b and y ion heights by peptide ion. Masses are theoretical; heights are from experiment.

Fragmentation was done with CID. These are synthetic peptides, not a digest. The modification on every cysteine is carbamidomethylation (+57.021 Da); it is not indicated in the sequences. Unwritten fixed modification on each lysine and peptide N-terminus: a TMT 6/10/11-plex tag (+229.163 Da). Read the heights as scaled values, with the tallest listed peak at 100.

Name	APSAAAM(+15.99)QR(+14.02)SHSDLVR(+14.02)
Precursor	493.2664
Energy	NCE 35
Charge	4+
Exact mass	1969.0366
189.135 / 6.0 y1
276.484 / 1.0 y7^3
288.203 / 6.0 y2
301.207 / 10.0 b1
302.177 / 6.0 y5^2
370.706 / 5.0 y6^2
375.876 / 3.0 y9^3
398.260 / 2.0 b2
401.287 / 29.0 y3
414.222 / 7.0 y7^2
424.887 / 12.0 y10^3
448.566 / 48.0 y11^3
456.573 / 45.0 b11^3
485.292 / 35.0 b3
499.281 / 7.0 y8^2
516.314 / 20.0 y4
523.926 / 26.0 b13^3
524.935 / 5.0 y14^3
556.329 / 100.0 b4
557.286 / 36.0 y15^3
561.621 / 8.0 b14^3
563.310 / 48.0 y9^2
572.311 / 9.0 b9^2
594.644 / 5.0 b15^3
603.346 / 49.0 y5
615.827 / 12.0 b10^2
627.366 / 61.0 b5
636.828 / 36.0 y10^2
672.346 / 90.0 y11^2
684.356 / 17.0 b11^2
698.403 / 22.0 b6
707.865 / 39.0 y12^2
740.405 / 2.0 y6
743.383 / 8.0 y13^2
786.899 / 4.0 y14^2
827.437 / 2.0 y7

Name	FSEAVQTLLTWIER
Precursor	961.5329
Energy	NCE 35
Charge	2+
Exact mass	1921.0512
377.239 / 28.6 b1
464.271 / 19.0 b2
593.313 / 66.7 b3
603.325 / 28.6 y4
664.350 / 71.4 b4
665.380 / 9.5 y11^2
704.373 / 47.6 y5
729.901 / 14.3 y12^2
763.419 / 71.4 b5
773.417 / 14.3 y13^2
817.457 / 57.1 y6
891.477 / 52.4 b6
930.541 / 100.0 y7
992.525 / 19.0 b7
1031.588 / 38.1 y8
1105.609 / 28.6 b8
1159.647 / 52.4 y9
1218.693 / 38.1 b9
1258.715 / 42.8 y10
1319.741 / 19.0 b10
1329.753 / 90.5 y11
1458.795 / 23.8 y12
1545.827 / 71.4 y13
1618.904 / 9.5 b12
1747.947 / 33.3 b13

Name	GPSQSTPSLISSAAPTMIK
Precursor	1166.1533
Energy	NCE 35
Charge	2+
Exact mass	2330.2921
376.276 / 22.0 y1
471.276 / 3.0 b3
489.360 / 9.0 y2
599.335 / 14.0 b4
620.400 / 10.0 y3
624.365 / 1.0 y10^2
686.367 / 15.0 b5
721.448 / 3.0 y4
724.423 / 2.0 y12^2
772.950 / 2.0 y13^2
787.415 / 38.0 b6
818.501 / 79.0 y5
823.473 / 4.0 y14^2
866.989 / 2.0 y15^2
884.468 / 2.0 b7
889.538 / 28.0 y6
931.019 / 3.0 y16^2
960.575 / 13.0 y7
971.500 / 9.0 b8
974.535 / 1.0 y17^2
1023.061 / 4.0 y18^2
1047.607 / 15.0 y8
1084.584 / 28.0 b9
1134.639 / 100.0 y9
1197.668 / 28.0 b10
1247.723 / 15.0 y10
1284.700 / 11.0 b11
1360.807 / 4.0 y11
1371.732 / 8.0 b12
1442.769 / 25.0 b13
1447.839 / 2.0 y12
1513.806 / 46.0 b14
1544.892 / 43.0 y13
1645.940 / 8.0 y14
1711.906 / 3.0 b16
1732.972 / 6.0 y15
1842.947 / 6.0 b17
1956.031 / 11.0 b18

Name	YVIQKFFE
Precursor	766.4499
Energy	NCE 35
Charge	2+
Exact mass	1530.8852
295.129 / 1.0 y2
393.234 / 38.0 b1
400.231 / 1.0 y4^2
464.260 / 9.0 y5^2
492.302 / 37.0 b2
545.855 / 41.0 b5^2
570.337 / 1.0 y7^2
605.386 / 56.0 b3
619.389 / 57.0 b6^2
692.923 / 100.0 b7^2
733.445 / 19.0 b4
799.455 / 22.0 y4
927.514 / 27.0 y5
1040.598 / 36.0 y6
1090.703 / 2.0 b5
1139.666 / 37.0 y7

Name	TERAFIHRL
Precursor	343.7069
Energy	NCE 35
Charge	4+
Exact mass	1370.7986
213.135 / 14.0 y3^2
229.143 / 1.0 y5^3
269.677 / 4.0 y4^2
288.203 / 12.0 y2
304.856 / 14.0 y7^3
308.684 / 25.0 b3^2
331.218 / 3.0 b1
362.208 / 3.0 b7^3
378.729 / 4.0 y6^2
414.242 / 9.0 b8^3
417.737 / 100.0 b5^2
425.262 / 54.0 y3
460.260 / 17.0 b2
474.279 / 25.0 b6^2
521.301 / 1.0 y8^2
538.346 / 3.0 y4
542.809 / 3.0 b7^2

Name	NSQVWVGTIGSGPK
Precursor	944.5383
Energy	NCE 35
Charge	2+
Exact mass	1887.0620
344.213 / 7.0 b1
376.276 / 13.0 y1
431.245 / 10.0 b2
473.328 / 27.0 y2
530.350 / 28.0 y3
559.304 / 47.0 b3
615.856 / 1.0 y10^2
617.382 / 20.0 y4
658.372 / 60.0 b4
665.390 / 2.0 y11^2
674.403 / 72.0 y5
772.935 / 2.0 y13^2
787.488 / 25.0 y6
844.451 / 100.0 b5
888.535 / 13.0 y7
945.557 / 1.0 y8
1000.541 / 14.0 b7
1044.625 / 38.0 y9
1101.589 / 20.0 b8
1214.673 / 19.0 b9
1230.704 / 62.0 y10
1271.695 / 11.0 b10
1329.773 / 17.0 y11
1358.727 / 14.0 b11
1415.748 / 10.0 b12
1457.831 / 6.0 y12
1512.801 / 5.0 b13
1544.863 / 9.0 y13

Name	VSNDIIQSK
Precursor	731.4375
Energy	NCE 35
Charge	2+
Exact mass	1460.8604
329.239 / 17.0 b1
376.276 / 12.0 y1
416.271 / 6.0 b2
463.308 / 25.0 y2
530.314 / 6.0 b3
591.366 / 33.0 y3
645.341 / 100.0 b4
704.450 / 34.0 y4
758.425 / 31.0 b5
817.534 / 68.0 y5
871.509 / 26.0 b6
932.561 / 9.0 y6
999.567 / 18.0 b7
1046.604 / 8.0 y7
1086.599 / 5.0 b8
1133.636 / 40.0 y8

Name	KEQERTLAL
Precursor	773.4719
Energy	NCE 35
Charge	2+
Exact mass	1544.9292
487.290 / 5.0 b4^2
565.340 / 19.0 b5^2
573.372 / 20.0 y5
587.428 / 11.0 b1
615.864 / 7.0 b6^2
672.406 / 41.0 b7^2
702.414 / 4.0 y6
707.925 / 34.0 b8^2
716.471 / 100.0 b2
830.473 / 16.0 y7
844.529 / 5.0 b3
959.516 / 10.0 y8
973.572 / 20.0 b4

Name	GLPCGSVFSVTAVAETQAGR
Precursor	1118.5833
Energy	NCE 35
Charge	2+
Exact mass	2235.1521
400.276 / 40.0 b2
497.328 / 2.5 b3
532.284 / 20.0 y5
551.796 / 2.5 y11^2
657.359 / 10.0 b4
661.326 / 12.5 y6
714.381 / 17.5 b5
718.381 / 5.0 y14^2
732.363 / 45.0 y7
761.897 / 2.5 y15^2
790.407 / 5.0 y16^2
801.413 / 30.0 b6
831.432 / 25.0 y8
870.423 / 12.5 y17^2
900.481 / 40.0 b7
902.469 / 30.0 y9
918.949 / 17.5 y18^2
975.491 / 10.0 y19^2
1003.517 / 67.5 y10
1047.549 / 35.0 b8
1102.585 / 20.0 y11
1134.582 / 17.5 b9
1189.617 / 42.5 y12
1233.650 / 22.5 b10
1334.698 / 15.0 b11
1336.686 / 60.0 y13
1405.735 / 22.5 b12
1435.754 / 20.0 y14
1504.803 / 25.0 b13
1522.786 / 10.0 y15
1575.840 / 12.5 b14
1579.807 / 22.5 y16
1704.883 / 12.5 b15
1739.838 / 5.0 y17
1836.891 / 100.0 y18
1933.989 / 2.5 b17
1949.975 / 2.5 y19

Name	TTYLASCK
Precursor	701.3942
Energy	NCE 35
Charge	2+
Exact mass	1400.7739
331.218 / 26.0 b1
376.276 / 61.0 y1
404.233 / 9.1 y5^2
432.266 / 48.0 b2
536.306 / 31.2 y2
595.329 / 72.7 b3
623.338 / 100.0 y3
694.376 / 52.0 y4
708.413 / 36.4 b4
779.450 / 59.7 b5
807.460 / 64.9 y5
866.482 / 18.2 b6
970.523 / 50.6 y6
1026.513 / 15.6 b7
1071.571 / 55.9 y7

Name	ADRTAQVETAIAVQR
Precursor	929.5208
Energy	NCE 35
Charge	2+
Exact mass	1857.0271
301.207 / 2.0 b1
303.178 / 1.0 y2
402.246 / 2.0 y3
416.234 / 14.0 b2
473.283 / 4.0 y4
486.277 / 1.0 b7^2
550.799 / 4.0 b8^2
572.335 / 4.0 b3
586.367 / 3.0 y5
601.322 / 7.0 b9^2
636.841 / 24.0 b10^2
657.404 / 6.0 y6
673.383 / 1.0 b4
693.383 / 22.0 b11^2
721.907 / 100.0 y13^2
728.901 / 38.0 b12^2
744.420 / 3.0 b5
758.452 / 27.0 y7
778.436 / 12.0 b13^2
779.421 / 6.0 y14^2
842.465 / 13.0 b14^2
872.479 / 5.0 b6
887.495 / 6.0 y8
971.547 / 3.0 b7
986.563 / 5.0 y9
1100.590 / 17.0 b8
1114.621 / 3.0 y10
1185.659 / 10.0 y11
1201.637 / 2.0 b9
1272.675 / 5.0 b10
1286.706 / 15.0 y12
1385.759 / 6.0 b11
1442.807 / 4.0 y13
1456.796 / 7.0 b12
1555.864 / 4.0 b13
1683.923 / 12.0 b14

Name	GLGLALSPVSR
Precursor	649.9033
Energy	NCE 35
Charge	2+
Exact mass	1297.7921
262.151 / 3.0 y2
287.192 / 33.0 b1
361.219 / 1.0 y3
400.276 / 32.0 b2
421.758 / 5.0 y8^2
457.297 / 39.0 b3
458.272 / 34.0 y4
545.304 / 32.0 y5
570.381 / 71.0 b4
658.388 / 25.0 y6
729.425 / 52.0 y7
754.502 / 72.0 b6
841.534 / 100.0 b7
842.509 / 61.0 y8
899.531 / 73.0 y9
1012.615 / 19.0 y10
1037.656 / 22.0 b9
1124.688 / 23.0 b10